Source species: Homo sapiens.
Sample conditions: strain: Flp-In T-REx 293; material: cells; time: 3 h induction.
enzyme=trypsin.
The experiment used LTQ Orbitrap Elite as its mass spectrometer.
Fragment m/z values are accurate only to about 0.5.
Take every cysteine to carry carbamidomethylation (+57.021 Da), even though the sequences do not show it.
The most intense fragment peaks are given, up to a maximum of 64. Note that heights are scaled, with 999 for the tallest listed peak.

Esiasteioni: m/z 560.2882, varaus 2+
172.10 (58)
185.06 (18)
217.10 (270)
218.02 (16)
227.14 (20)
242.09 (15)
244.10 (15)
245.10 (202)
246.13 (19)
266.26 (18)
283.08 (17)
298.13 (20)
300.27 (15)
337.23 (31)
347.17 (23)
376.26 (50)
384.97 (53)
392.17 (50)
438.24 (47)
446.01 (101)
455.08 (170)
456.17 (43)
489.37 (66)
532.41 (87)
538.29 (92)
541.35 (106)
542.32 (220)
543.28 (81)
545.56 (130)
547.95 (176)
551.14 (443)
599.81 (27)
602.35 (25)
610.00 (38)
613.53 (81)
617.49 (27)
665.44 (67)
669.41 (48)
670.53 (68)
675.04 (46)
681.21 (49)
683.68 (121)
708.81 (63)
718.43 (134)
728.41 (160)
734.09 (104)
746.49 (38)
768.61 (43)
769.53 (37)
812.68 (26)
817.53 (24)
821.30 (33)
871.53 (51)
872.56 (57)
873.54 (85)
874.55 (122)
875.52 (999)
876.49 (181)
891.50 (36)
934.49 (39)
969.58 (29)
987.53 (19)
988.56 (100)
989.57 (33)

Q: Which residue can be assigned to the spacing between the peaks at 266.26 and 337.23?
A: Here the gap is 70.97, a match for alanine (A) with its residue mass of 71.04.

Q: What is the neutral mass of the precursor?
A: 1118.562 Da, where the mass equals 2 times (m/z − 1.00728).

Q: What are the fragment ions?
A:
mz,ion
875.52,y7
551.14,prec-H2O^2
217.10,a2
245.10,b2
876.49,y7 isotope
728.41,y6
988.56,y8
613.53,y5
670.53,b5
489.37,b4-H2O
392.17,b3
438.24,y7^2
989.57,y8 isotope
337.23,y3
969.58,b8
227.14,b2-H2O
266.26,y2

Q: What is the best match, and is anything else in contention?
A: MLFDYLADK[Label:2H(4)], almost certain, 99%

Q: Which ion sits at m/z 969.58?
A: m/z 969.58 = b8; the first 8 residues (MLFDYLAD), charge 1+.